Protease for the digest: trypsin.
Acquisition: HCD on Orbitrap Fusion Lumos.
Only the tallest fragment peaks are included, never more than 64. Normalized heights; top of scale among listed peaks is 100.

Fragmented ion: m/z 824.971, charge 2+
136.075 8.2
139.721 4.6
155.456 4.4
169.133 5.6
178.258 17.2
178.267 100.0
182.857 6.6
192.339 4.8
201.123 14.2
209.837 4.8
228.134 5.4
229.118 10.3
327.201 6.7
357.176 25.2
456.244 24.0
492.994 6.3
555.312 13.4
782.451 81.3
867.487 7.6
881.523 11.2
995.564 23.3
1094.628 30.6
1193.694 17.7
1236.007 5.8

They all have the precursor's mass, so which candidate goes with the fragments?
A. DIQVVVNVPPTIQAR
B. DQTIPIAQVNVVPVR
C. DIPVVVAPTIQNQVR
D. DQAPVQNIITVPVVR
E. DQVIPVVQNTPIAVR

Option A. Counting the matched b and y ions gives 10 for A, 0 for B, 1 for C, 0 for D and 2 for E.

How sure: 99%
Assigned peaks: y7 = 782.451 | y8 = 881.523 | y9 = 995.564 | y10 = 1094.628 | y11 = 1193.694 | b2 = 229.118 | b3 = 357.176 | b4 = 456.244 | b5 = 555.312 | b8 = 867.487 | a2 = 201.123 | QV internal = 228.134 | QVV internal = 327.201